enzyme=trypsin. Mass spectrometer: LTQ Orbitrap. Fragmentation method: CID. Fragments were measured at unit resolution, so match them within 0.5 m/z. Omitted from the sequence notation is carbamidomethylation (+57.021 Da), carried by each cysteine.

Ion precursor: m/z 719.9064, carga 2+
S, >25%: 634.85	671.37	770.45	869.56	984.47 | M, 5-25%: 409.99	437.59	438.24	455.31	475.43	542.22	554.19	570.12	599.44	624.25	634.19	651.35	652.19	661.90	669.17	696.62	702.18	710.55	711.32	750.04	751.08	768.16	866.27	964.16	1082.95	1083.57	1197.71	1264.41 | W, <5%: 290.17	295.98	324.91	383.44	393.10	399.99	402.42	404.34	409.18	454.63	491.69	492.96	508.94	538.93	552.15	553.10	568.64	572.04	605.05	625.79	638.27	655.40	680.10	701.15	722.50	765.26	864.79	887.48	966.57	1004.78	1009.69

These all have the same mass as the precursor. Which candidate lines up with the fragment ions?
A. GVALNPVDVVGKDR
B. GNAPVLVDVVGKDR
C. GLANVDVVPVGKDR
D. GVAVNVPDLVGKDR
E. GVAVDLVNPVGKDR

C, namely GLANVDVVPVGKDR. Ion matches (b and y): 10 for A, 8 for B, 18 for C, 4 for D and 7 for E.

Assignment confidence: very high, 99%
Ion assignments:
m/z 671.37: y6
m/z 984.47: y9
m/z 770.45: y7
m/z 869.56: y8
m/z 634.85: y12++
m/z 768.16: b8
m/z 669.17: b7
m/z 599.44: y11++
m/z 1083.57: y10
m/z 1264.41: b13
m/z 710.55: p-H2O++
m/z 570.12: b6
m/z 542.22: a6 or y10++
m/z 455.31: b5
m/z 438.24: b5-NH3
m/z 651.35: b7-H2O
m/z 1197.71: y11
m/z 966.57: y9-H2O
m/z 290.17: y2
m/z 553.10: b6-NH3
m/z 552.15: b6-H2O